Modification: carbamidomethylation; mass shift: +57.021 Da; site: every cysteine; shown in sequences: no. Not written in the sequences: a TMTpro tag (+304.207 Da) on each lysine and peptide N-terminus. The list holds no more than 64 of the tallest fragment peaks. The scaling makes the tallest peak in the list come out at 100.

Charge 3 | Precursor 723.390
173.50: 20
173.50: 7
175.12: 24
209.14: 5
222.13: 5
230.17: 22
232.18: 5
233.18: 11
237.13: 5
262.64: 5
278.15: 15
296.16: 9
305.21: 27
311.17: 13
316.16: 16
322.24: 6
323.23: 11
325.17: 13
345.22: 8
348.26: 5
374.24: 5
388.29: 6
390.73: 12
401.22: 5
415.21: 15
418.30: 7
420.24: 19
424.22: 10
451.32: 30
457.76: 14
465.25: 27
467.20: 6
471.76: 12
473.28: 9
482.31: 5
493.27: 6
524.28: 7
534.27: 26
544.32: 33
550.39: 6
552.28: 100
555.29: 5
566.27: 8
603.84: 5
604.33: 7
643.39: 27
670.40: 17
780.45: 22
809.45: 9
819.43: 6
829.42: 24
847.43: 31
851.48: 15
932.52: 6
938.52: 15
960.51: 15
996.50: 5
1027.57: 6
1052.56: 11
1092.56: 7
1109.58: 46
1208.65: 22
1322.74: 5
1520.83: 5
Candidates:
  CSPPTLVGNSAHVAQGLR (prob. 0.99)
PTMs: only the fixed ones
Chemical formula: C86[13C]7H155N27[15N]2O28S
Calculated mass: 2167.1493 Da
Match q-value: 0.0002
Stretches of unproven order: P3-T5, G16-L17
Peak annotations:
- 175.12: y1
- 345.22: y3
- 473.28: y4
- 544.32: y5
- 643.39: y6
- 780.45: y7
- 390.73: y7++
- 851.48: y8
- 938.52: y9
- 1052.56: y10
- 1109.58: y11
- 555.29: y11++
- 1208.65: y12
- 465.25: b1
- 552.28: b2
- 847.43: b5
- 960.51: b6
- 1092.56: y11-NH3
- 534.27: b2-H2O
- 829.42: b5-H2O
- 524.28: a2
- 819.43: a5
- 932.52: a6
- 209.14: int HV-CO
- 237.13: int HV
- 278.15: int PPT-H2O
- 296.16: int PPT
- 305.21: cleaved tag

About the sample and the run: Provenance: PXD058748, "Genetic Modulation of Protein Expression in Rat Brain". Sample organism: Rattus norvegicus. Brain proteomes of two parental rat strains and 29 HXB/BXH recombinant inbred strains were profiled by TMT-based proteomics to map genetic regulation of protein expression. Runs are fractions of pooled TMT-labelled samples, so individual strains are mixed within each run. Sample details: material: whole brain. Cleaved with trypsin. Fragmentation by HCD; spectra measured on Orbitrap Fusion.